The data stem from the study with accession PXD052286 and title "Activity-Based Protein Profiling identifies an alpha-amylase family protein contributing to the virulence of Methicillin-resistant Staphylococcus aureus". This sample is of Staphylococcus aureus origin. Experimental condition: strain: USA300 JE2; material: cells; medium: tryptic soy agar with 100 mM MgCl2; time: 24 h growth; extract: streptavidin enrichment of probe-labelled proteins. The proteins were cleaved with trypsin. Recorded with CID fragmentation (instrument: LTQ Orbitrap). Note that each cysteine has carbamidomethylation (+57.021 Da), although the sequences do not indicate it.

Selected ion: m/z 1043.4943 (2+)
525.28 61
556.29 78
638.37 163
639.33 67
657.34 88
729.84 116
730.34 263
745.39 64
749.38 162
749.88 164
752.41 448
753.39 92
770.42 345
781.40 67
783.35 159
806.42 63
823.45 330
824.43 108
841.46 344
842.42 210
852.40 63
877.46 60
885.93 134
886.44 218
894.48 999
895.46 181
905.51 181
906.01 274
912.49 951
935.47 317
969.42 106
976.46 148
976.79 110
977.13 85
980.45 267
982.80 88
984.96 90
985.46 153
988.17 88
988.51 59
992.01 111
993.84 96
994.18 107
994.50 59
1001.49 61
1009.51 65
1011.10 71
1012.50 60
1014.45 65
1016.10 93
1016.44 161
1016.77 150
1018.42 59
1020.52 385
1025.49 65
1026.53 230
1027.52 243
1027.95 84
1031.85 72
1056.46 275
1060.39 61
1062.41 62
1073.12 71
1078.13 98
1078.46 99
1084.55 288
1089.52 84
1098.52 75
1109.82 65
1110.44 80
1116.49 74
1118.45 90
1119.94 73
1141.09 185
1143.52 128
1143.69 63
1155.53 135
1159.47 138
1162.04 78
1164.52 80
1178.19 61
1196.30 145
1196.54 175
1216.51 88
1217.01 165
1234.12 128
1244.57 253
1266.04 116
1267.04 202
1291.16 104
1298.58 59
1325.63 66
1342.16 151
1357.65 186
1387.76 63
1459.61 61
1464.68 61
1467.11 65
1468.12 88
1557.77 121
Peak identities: b8 = 842.42, y7 = 852.40, y9 = 980.45, y10 = 1143.52, y11 = 1244.57, y12 = 1357.65, y14 = 1557.77
Rank 1: EGNDISIITYGAMVQESMK
Assignment confidence: probable, 90%
Lower-ranked matches: none in contention
Modified residues: none | Formula: C88H144N22O32S2 | Theoretical neutral mass: 2084.9758 Da | Error: -0.9 ppm | Matched intensity: 8% | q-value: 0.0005 | Residues whose order the peaks leave open: E1-I5, S6-I7, G11-A12, M13-K19